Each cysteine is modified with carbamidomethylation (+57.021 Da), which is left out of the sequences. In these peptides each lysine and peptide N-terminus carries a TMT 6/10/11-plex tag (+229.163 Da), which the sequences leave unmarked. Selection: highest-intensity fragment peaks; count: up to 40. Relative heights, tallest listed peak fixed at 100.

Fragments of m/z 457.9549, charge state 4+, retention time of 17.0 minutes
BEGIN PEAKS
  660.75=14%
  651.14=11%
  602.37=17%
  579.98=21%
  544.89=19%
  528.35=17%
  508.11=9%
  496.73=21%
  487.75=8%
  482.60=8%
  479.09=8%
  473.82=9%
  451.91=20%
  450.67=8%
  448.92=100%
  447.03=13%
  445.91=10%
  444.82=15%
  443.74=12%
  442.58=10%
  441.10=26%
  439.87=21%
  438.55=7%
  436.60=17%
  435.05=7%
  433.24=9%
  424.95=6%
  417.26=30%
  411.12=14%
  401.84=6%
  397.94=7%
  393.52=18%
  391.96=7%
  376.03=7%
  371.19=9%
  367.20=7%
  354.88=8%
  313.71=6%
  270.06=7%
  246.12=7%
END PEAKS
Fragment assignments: 579.98: y5 | 496.73: b8++ | 544.89: y10++ | 602.37: y11++ | 651.14: y6 | 371.19: b5++ | 479.09: y4 | 391.96: y3 | 270.06: b3++ | 367.20: b1 | 313.71: b4++ | 401.84: y11+++
Top candidate: HDGSN[Deamidated]GGHWATSGCR, 0.98
Chemical formula: C71[13C]4H110N25[15N]O26S; Calculated monoisotopic mass: 1827.7910 Da; Precursor mass error: -0.3 ppm; Neutral mass: 1827.790 Da; Residues whose order the peaks leave open: D2-G3, G6-H8, G13-R15

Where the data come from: organism=Sus scrofa domesticus. The study compares lung proteomes of control pigs and pigs that breathed hydrogen sulfide, using this as a test case for MS2, SPS-MS3 and real-time-search MS3 acquisition of TMT-labelled peptides. All conditions are pooled in one TMT 11-plex, so each run holds a mix of control and H2S samples and differs only in acquisition method. Experimental condition: material: lung tissue; tmt mix: control and hydrogen sulfide inhalation lung samples; fraction: fraction 4. Proteolysis was carried out with trypsin. Note that the data were acquired on Orbitrap Fusion Lumos with CID fragmentation. Fragment tolerance: 0.5 m/z.